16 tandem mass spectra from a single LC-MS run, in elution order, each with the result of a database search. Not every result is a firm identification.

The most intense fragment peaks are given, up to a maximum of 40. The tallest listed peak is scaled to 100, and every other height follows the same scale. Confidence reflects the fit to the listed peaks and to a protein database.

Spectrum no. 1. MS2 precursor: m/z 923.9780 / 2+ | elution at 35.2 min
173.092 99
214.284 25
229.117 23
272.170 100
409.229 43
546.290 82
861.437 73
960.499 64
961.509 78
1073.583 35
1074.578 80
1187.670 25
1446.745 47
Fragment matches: b2 173.092, internal-VE 229.117, y2 272.170, y3 409.229, y4 546.290, y7 861.437, y8 960.499, y8+i 961.509, y9 1073.583, y9+i 1074.578
Proposed peptides:
- TAVEGSDILVVTDHHPR picked at isotope +1, probability 90%

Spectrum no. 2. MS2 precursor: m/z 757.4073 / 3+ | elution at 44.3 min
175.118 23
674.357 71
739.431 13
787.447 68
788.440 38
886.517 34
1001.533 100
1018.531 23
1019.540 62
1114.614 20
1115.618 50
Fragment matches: y1 175.118, y7 674.357, y8 787.447, y9 886.517, y10 1001.533, b9 1018.531, b9+i 1019.540, y11 1114.614, y11+i 1115.618
Proposed peptides:
- RLKADESFAHIDVIGGNVATR picked at isotope +1, probability 90%

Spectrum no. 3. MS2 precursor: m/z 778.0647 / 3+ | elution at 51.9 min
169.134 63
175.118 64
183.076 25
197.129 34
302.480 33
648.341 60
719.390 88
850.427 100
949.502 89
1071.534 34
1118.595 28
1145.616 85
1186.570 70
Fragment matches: internal-PV-CO 169.134, y1 175.118, internal-PV 197.129, y6 648.341, y7 719.390, y8 850.427, y9 949.502, b11 1071.534, y11 1145.616, b12 1186.570
Proposed peptides:
- GGHGSRPHATIDPVVMAAATVMR picked at isotope +1, probability 90%

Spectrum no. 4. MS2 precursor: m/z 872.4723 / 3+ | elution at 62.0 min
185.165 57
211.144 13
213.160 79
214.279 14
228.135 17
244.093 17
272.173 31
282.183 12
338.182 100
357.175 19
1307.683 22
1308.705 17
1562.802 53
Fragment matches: a2 185.165, internal-PL 211.144, b2 213.160, internal-IN 228.135, internal-NE 244.093, internal-PLA 282.183, y2 338.182, internal-INE 357.175, y11 1307.683, y14 1562.802
Proposed peptides:
- IVINETTPLAPGTPHSLILHGDYR picked at isotope +1, probability 55%

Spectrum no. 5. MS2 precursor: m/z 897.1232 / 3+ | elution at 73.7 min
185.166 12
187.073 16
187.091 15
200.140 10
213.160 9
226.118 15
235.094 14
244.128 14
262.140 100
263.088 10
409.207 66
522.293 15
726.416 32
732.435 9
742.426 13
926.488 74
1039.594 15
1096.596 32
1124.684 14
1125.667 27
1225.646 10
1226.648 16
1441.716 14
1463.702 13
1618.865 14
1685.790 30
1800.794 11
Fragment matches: a2 185.166, internal-DA 187.073, b2 213.160, y2-H2O 244.128, y2 262.140, y3 409.207, y4 522.293, b6 726.416, y6 732.435, b8 926.488, b9 1039.594, b10 1096.596, b11 1225.646, b11+i 1226.648, b13 1441.716, y12 1463.702, b15 1685.790, b16 1800.794
Proposed peptides:
- VLERLDAELGETDEDDRPILFDK picked at isotope +1, probability 99%

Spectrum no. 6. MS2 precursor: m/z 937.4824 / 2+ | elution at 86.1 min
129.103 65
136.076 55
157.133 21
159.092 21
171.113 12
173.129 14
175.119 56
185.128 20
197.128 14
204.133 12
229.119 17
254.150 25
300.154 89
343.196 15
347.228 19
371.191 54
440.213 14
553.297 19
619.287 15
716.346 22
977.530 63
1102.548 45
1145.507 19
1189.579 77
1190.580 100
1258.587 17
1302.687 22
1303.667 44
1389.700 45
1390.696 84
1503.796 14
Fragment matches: a2 157.133, y1 175.119, b2 185.128, internal-LD 229.119, b3 300.154, a4 343.196, b4 371.191, b6-H2O 553.297, y11 1102.548, y12 1189.579, y12+i 1190.580, y14 1389.700, y14+i 1390.696
Proposed peptides:
- ALDALSLSGDEATGANIVR picked at isotope +1, probability 65%

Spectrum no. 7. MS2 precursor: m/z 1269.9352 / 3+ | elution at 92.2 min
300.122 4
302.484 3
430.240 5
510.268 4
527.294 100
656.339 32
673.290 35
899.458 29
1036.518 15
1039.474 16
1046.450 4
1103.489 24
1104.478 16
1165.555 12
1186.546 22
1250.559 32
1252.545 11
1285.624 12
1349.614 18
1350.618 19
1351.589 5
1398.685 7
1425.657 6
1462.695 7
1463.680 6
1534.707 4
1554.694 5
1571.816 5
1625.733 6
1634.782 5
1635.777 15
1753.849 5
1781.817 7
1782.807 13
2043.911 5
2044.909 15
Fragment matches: y4 430.240, y5-NH3 510.268, y5 527.294, y6 656.339, b6 673.290, b8 899.458, b9 1036.518, y9 1046.450, y10 1103.489, b10 1165.555, y11-CH4SO 1186.546, y11 1250.559, y12-CH4SO 1285.624, y12 1349.614, y12+i 1350.618, b12 1425.657, y13 1462.695, b13 1554.694, b14 1625.733, y15 1634.782, y15+i 1635.777, b16 1781.817, b16+i 1782.807, b18 2043.911, b18+i 2044.909
Proposed peptides:
- TREGNDLIHEMEEAGVFDKTALVFGQM(+15.99)DEPPGTR picked at isotope +2, probability 99%

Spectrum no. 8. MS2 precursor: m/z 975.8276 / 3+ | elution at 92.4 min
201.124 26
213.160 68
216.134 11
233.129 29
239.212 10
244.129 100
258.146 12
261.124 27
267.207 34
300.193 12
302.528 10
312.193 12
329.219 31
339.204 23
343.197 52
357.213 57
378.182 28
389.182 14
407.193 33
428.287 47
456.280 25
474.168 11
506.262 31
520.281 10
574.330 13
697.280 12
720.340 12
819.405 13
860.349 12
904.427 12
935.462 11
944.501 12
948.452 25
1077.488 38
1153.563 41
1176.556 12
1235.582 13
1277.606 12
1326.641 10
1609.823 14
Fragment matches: b2 213.160, internal-SGV 244.129, internal-LSG 258.146, b3 300.193, a4 329.219, b4-H2O 339.204, b4 357.213, internal-SGVY 407.193, a5 428.287, b5 456.280, internal-PYGTYD 697.280, y7-NH3 904.427, y15-H2O(2+) 935.462, y19(2+) 1153.563, y13 1609.823
Proposed peptides:
- VLSGVYPYGTYDGEILLYGEEQRFR picked at isotope +1, probability 90%

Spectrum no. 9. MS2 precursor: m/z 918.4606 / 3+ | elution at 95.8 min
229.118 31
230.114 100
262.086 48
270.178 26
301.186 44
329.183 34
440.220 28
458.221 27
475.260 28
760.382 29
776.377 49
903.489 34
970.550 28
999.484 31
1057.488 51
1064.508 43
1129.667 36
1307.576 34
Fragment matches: b3 230.114, a4 301.186, b4 329.183, b5-H2O 440.220, b5 458.221, y4 475.260
Proposed peptides:
- TAGVEVESGEQADAAHALIAGWLTAQR picked at isotope +2, probability 50%
- TAGVEVESGEQ(+0.98)ADAAHALIAGWLTAQR picked at isotope +1, probability 10%
Either deamidation, or the instrument picked a heavier isotope.

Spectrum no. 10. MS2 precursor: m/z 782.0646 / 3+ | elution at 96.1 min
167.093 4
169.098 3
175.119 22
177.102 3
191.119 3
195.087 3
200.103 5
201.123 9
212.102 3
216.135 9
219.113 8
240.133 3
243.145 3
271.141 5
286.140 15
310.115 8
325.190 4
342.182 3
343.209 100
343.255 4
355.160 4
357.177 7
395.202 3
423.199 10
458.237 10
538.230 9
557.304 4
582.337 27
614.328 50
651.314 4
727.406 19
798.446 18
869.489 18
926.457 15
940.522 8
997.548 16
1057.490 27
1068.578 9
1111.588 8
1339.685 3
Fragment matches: internal-PA 169.098, y1 175.119, internal-FA-CO 191.119, internal-AAG 200.103, internal-SK 216.135, internal-FA 219.113, internal-PAA 240.133, internal-AAGA 271.141, b3 286.140, y3 343.209, internal-PAAD 355.160, b4 357.177, y4 458.237, y5 557.304, y6 614.328, y7 727.406, y8 798.446, y9 869.489, b10 926.457, y10 940.522, y11 997.548, b11 1057.490, y12 1068.578
Proposed peptides:
- DGLASKPAADMFAAGAAALGVDPAR picked at isotope +1, probability 99%

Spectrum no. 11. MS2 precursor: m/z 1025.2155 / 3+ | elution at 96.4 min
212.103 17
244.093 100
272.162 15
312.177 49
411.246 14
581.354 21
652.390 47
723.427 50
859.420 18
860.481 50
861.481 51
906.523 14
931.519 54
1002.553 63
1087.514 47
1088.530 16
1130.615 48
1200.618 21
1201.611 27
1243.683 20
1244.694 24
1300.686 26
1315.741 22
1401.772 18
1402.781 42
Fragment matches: b3 244.093, internal-ALS 272.162, y2 312.177, y3 411.246, y5 581.354, y6 652.390, y7 723.427, b9 859.420, y8 860.481, y8+i 861.481, y9 931.519, y10 1002.553, b11 1087.514, y11 1130.615, b12 1200.618, b25-H2O(2+) 1201.611, y12 1243.683, y12+i 1244.694, y14 1401.772, y14+i 1402.781
Proposed peptides:
- DGALSADKTLDIVAQTASALQAAHAAGLVHR picked at isotope +2, probability 98%

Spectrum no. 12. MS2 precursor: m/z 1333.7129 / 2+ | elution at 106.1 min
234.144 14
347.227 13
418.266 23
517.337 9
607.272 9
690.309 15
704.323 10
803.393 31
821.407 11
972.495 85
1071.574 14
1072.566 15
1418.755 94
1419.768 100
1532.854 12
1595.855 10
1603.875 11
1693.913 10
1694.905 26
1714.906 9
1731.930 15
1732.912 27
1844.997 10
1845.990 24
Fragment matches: y2 234.144, y3 347.227, y4 418.266, y5 517.337, b6 607.272, b7-H2O 690.309, b8-H2O 803.393, b8 821.407, y9 972.495, y10 1071.574, y13 1418.755, y13+i 1419.768, b16 1693.913, b16+i 1694.905, y16-NH3 1714.906, y16 1731.930, y17 1844.997, y17+i 1845.990
Proposed peptides:
- SFGSEVTIIEALPHLVPNEDVALSK picked at isotope +1, probability 90%

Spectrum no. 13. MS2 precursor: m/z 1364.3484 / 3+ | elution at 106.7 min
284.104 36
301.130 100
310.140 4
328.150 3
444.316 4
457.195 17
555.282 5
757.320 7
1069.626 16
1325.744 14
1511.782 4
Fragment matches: b2 301.130, internal-PTE-H2O 310.140, internal-PTE 328.150, y4 444.316, internal-PTEE 457.195, b6 757.320, y10 1069.626, y13 1325.744
Proposed peptides:
- YHPTEEPSFIEVDSERAQYWLSVGAQPTEQVAAILK picked at isotope +2, probability 55%

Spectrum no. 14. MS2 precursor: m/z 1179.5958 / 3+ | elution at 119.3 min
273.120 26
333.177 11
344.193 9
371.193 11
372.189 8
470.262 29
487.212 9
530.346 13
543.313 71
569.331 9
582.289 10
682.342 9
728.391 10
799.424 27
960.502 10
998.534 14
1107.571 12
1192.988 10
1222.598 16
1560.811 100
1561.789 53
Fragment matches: b3 273.120, a4 344.193, b4 372.189, b5 487.212, y4 530.346, b6-H2O 582.289, b7-NH3 682.342, y8 960.502, y9 1107.571, y10 1222.598, y13 1560.811
Proposed peptides:
- TGNVDLVALGINM(+15.99)FTQGIDPQIDFSDIDQVKR picked at isotope +1, probability 60%
- TGNVDLVALGIN(+0.98)M(+15.99)FTQGIDPQIDFSDIDQVKR, probability 15%
- TGNVDLVALGINM(+15.99)FTQGIDPQ(+0.98)IDFSDIDQVKR, probability 5%
Either deamidation, or the instrument picked a heavier isotope.

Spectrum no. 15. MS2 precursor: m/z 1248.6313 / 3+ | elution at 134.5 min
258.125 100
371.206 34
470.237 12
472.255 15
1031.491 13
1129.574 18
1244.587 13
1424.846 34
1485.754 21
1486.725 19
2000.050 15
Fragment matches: b2 258.125, b3 371.206, y4 470.237, b4 472.255, y11 1129.574, y12 1244.587, y15 1485.754
Proposed peptides:
- AWLTPGSPLEADAFTVSPFLGVGALDGAFALAEEHGK picked at isotope +2, probability 60%

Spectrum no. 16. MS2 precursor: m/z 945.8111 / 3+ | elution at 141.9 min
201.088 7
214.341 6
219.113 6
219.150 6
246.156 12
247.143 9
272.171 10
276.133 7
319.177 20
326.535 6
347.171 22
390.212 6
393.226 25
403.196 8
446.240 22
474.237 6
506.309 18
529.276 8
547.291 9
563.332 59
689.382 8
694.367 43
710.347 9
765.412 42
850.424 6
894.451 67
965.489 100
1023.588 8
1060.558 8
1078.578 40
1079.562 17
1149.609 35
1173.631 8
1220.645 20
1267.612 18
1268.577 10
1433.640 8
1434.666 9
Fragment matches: internal-AE 201.088, internal-FA 219.113, internal-FV-CO 219.150, y2 246.156, internal-FV 247.143, internal-AGF 276.133, a4 319.177, b4 347.171, y3 393.226, internal-PSFA 403.196, b5 446.240, y9-H2O(2+) 474.237, y4 506.309, b6-H2O 529.276, b6 547.291, y5 563.332, y6 694.367, b7 710.347, y7 765.412, y8 894.451, y9 965.489, y10-H2O 1060.558, y10 1078.578, y11 1149.609, y12 1220.645
Proposed peptides:
- AAGFVTYGTGLENPSFAAIAEAMGIFAR picked at isotope +3, probability 95%

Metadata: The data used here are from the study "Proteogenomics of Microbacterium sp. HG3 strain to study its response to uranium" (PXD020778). Sample from Microbacterium sp. The sample: strain: HG3. The protease here was trypsin. For these measurements the instrument was Q Exactive HF.